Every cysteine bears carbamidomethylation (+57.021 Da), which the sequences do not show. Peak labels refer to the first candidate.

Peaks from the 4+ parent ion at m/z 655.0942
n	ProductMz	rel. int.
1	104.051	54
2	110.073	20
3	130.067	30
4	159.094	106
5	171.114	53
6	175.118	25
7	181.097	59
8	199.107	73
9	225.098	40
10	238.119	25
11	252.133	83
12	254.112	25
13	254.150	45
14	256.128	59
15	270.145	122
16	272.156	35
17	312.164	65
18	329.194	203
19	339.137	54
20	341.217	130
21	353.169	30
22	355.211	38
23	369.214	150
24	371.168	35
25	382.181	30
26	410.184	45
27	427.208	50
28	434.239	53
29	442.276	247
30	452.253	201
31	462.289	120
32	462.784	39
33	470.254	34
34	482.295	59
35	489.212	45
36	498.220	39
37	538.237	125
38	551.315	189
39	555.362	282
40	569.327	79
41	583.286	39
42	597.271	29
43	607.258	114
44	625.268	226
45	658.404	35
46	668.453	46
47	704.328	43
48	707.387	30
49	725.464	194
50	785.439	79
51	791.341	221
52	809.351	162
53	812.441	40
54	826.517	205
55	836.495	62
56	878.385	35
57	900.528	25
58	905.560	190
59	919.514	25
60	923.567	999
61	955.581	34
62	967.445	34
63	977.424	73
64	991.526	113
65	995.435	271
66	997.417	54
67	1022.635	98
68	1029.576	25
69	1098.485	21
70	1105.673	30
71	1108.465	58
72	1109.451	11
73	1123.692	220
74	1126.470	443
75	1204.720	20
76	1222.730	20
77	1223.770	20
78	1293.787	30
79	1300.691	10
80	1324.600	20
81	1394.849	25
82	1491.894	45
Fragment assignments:
y1 +R 175.118
y3 +PG 329.194
y4 +L 442.276
y5 +I 555.362
y6 +L 668.453
y7 +G 725.464
y8 +T 826.517
y9 +P 923.567
y9(2+) 462.289
y10 +V 1022.635
y11 +T 1123.692
y12 +V 1222.730
y13 +A 1293.787
y14 +T 1394.849
y15 +P 1491.894
b2 +HS 225.098
b3 +N 339.137
b4 +A 410.184
b5 +Q 538.237
b6 +S 625.268
b8 +PS 809.351
b9 +W 995.435
b9(2+) 498.220
b10 +M 1126.470
b12 +PT 1324.600
y3-NH3 312.164
y9-H2O 905.560
y11-H2O 1105.673
y12-H2O 1204.720
b6-H2O 607.258
b8-H2O 791.341
b9-H2O 977.424
b9-H2O(2+) 489.212
b10-H2O 1108.465
b10-NH3 1109.451
a4 382.181
a6 597.271
a10 1098.485
int(AV) 171.114
int(PT-H2O) 181.097
int(PT) 199.107
int(PTG-H2O) 238.119
int(PTA-H2O) 252.133
int(PTG) 256.128
int(PTA) 270.145
int(PTAV) 369.214
int(PTGLI) 482.295
int(PTAVTV) 569.327
immonium M 104.051
immonium H 110.073
immonium W 159.094
Peptide matches:
#1 HSNAQSPSWMPTAVTVPTGLILPGR (prob. 0.99)
PTMs: none | Molecular formula: C116H185N33O34S | Calculated monoisotopic mass: 2616.3482 Da | Error: -0.2 ppm | Matched intensity: 79% | Bond coverage: 21 of 24 | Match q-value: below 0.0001 | Neutral mass: 2616.348 Da | Residues the ladder does not order: H1-S2, P7-S8, P23-G24

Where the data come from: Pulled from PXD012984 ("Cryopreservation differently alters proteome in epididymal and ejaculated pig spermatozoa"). The sample was prepared from Sus scrofa domesticus. Protease for the digest: trypsin. Instrument for these spectra: TripleTOF 5600.